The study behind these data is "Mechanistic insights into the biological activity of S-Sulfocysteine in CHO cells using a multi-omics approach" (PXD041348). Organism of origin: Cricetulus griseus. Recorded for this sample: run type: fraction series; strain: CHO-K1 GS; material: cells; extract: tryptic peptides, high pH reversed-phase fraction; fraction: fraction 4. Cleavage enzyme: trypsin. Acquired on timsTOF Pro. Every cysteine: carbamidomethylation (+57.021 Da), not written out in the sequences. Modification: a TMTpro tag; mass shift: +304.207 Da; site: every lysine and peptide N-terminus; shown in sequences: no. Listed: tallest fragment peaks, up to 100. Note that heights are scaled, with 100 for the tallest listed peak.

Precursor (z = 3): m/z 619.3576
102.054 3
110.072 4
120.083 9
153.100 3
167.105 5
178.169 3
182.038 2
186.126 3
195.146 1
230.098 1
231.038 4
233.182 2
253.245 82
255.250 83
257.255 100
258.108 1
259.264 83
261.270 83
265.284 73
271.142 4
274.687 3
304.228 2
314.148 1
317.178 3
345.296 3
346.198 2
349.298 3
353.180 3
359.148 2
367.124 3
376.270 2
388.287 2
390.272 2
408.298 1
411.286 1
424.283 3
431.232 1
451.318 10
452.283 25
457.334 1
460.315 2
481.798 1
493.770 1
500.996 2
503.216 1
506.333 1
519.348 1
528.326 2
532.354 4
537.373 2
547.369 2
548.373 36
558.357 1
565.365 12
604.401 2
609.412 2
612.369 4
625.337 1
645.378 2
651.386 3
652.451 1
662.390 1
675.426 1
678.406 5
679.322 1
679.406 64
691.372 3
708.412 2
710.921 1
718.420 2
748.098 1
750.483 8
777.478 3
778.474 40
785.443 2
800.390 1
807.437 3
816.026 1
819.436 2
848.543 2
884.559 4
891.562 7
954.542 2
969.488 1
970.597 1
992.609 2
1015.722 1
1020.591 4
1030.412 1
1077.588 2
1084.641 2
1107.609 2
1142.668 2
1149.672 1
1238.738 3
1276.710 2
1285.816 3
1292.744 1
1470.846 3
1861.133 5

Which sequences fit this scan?
FLNVLEQCPK (prob. 99%)

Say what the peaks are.
b3 679.406, b4 778.474, y2 548.373, b1 452.283, b2 565.365, y1 451.318, Imm-F 120.083, a4 750.483, b5 891.562, b6 1020.591, a1 424.283, Imm-E 102.054, y2^2+ 274.687, y3-17 691.372, y4-17 819.436, y3-17^2+ 346.198, a6 992.609, y3 708.412, a2 537.373, b3-17 662.390

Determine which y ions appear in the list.
y1, y2 and y3.

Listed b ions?
b1, b2, b3, b4, b5 and b6.